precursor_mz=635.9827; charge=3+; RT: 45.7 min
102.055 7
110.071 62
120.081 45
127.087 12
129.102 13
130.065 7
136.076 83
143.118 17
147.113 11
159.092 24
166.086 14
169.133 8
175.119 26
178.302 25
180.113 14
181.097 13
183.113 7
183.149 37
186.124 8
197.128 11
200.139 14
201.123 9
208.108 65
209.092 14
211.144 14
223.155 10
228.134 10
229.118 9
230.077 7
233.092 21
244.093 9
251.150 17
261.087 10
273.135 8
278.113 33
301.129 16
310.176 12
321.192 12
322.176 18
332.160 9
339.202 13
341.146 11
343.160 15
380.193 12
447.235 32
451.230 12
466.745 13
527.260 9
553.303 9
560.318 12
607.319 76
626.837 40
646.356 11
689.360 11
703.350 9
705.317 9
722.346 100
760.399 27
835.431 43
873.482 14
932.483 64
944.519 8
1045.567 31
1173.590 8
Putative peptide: YNVENINDALAEIHYK (secure, 99%)
Mods: none | Elemental formula: C85H128N22O28 | Calculated mass: 1904.9268 Da | Precursor mass error: -0.3 ppm | Share of listed intensity explained: 28% | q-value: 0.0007 | Precursor neutral mass: 1904.926 Da | Residues whose order the peaks leave open: Y1-N2, V3-I6, N7-D8
Peaks accounted for: y_1 at 147.113; y_2 at 310.176; y_3 at 447.235; y_4 at 560.318; y_5 at 689.360; y_6 at 760.399; y_7 at 873.482; y_8 at 944.519; y_10 at 1173.590; b_2 at 278.113; y_1-H2O at 129.102; b_2-NH3 at 261.087; internal NVE at 343.160; internal EIH at 380.193; internal AEIH at 451.230; Imm-E at 102.055; Imm-H at 110.071; Imm-Y at 136.076

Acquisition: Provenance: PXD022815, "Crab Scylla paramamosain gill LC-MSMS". Sample origin: Scylla paramamosain. Label-free proteomics of mud crab gills to study responses to low (5 ppt) and high (33 ppt) salinity compared with 25 ppt control, after 6 hours and 10 days of exposure. Three individuals per group were sampled. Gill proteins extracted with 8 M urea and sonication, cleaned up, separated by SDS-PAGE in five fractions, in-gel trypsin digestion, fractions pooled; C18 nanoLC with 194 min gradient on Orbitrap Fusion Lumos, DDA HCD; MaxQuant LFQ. Enzyme: trypsin. Instrument: Orbitrap Fusion Lumos, HCD.